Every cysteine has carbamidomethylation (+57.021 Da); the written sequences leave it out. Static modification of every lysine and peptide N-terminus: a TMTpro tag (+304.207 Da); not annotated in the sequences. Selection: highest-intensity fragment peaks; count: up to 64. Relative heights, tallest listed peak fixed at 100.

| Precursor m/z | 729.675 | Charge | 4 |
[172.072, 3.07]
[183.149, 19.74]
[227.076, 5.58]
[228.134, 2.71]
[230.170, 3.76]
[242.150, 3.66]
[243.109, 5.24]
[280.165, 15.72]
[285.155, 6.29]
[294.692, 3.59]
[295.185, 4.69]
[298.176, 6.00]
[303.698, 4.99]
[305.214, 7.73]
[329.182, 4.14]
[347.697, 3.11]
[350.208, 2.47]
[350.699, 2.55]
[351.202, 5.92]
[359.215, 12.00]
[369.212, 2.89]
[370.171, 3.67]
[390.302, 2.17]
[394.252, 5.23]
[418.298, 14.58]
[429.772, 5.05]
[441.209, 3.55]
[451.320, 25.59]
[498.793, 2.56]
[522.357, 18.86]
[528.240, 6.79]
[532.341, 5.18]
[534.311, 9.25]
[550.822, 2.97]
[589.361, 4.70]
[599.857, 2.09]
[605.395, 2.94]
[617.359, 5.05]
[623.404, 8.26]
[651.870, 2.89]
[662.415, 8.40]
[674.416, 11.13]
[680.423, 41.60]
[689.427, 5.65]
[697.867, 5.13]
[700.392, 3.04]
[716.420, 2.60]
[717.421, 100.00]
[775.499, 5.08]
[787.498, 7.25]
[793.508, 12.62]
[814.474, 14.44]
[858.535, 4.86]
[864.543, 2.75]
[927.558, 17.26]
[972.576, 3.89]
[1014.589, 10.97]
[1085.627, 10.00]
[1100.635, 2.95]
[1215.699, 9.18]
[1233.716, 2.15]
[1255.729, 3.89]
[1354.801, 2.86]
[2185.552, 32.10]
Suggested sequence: INGQPISAIGVQLSPTGNALGTAK
Confidence: 99%
Chemical formula: C116[13C]14H221N31[15N]4O39
Monoisotopic mass: 2914.6737 Da
Cleavages seen: 17 of 23
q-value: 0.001
Stretches of unproven order: I9-G10, Q12-S14, P15-N18
Peaks accounted for:
[172.072, 3.07] <internal NG>
[183.149, 19.74] <unknown>
[227.076, 5.58] <unknown>
[228.134, 2.71] <internal VQ>
[230.170, 3.76] <unknown>
[242.150, 3.66] <internal QL>
[243.109, 5.24] <internal GNA>
[280.165, 15.72] <internal PIS-H2O>
[285.155, 6.29] <internal GVQ>
[294.692, 3.59] <unknown>
[295.185, 4.69] <unknown>
[298.176, 6.00] <internal PIS>
[303.698, 4.99] <unknown>
[305.214, 7.73] <tag ion>
[329.182, 4.14] <internal QLS>
[347.697, 3.11] <unknown>
[350.208, 2.47] <unknown>
[350.699, 2.55] <unknown>
[351.202, 5.92] <unknown>
[359.215, 12.00] <unknown>
[369.212, 2.89] <internal PISA>
[370.171, 3.67] <internal PTGN>
[390.302, 2.17] <a1+>
[394.252, 5.23] <unknown>
[418.298, 14.58] <b1+>
[429.772, 5.05] <unknown>
[441.209, 3.55] <internal PTGNA>
[451.320, 25.59] <y1+>
[498.793, 2.56] <unknown>
[522.357, 18.86] <y2+>
[528.240, 6.79] <unknown>
[532.341, 5.18] <b2+>
[534.311, 9.25] <unknown>
[550.822, 2.97] <unknown>
[589.361, 4.70] <b3+>
[599.857, 2.09] <unknown>
[605.395, 2.94] <y3-H2O+>
[617.359, 5.05] <y10++>
[623.404, 8.26] <y3+>
[651.870, 2.89] <y11-H2O++>
[662.415, 8.40] <y4-H2O+>
[674.416, 11.13] <unknown>
[680.423, 41.60] <y4+>
[689.427, 5.65] <a4+>
[697.867, 5.13] <unknown>
[700.392, 3.04] <b4-NH3+>
[716.420, 2.60] <unknown>
[717.421, 100.00] <b4+>
[775.499, 5.08] <y5-H2O+>
[787.498, 7.25] <unknown>
[793.508, 12.62] <y5+>
[814.474, 14.44] <b5+>
[858.535, 4.86] <unknown>
[864.543, 2.75] <y6+>
[927.558, 17.26] <b6+>
[972.576, 3.89] <unknown>
[1014.589, 10.97] <b7+>
[1085.627, 10.00] <b8+>
[1100.635, 2.95] <unknown>
[1215.699, 9.18] <y10-H2O+>
[1233.716, 2.15] <y10+>
[1255.729, 3.89] <b10+>
[1354.801, 2.86] <b11+>
[2185.552, 32.10] <unknown>

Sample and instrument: Proteins were proteolysed with trypsin. Spectrometer: Orbitrap Exploris 480. Fragment m/z values are singly charged equivalents where a charge could be assigned, and as recorded otherwise.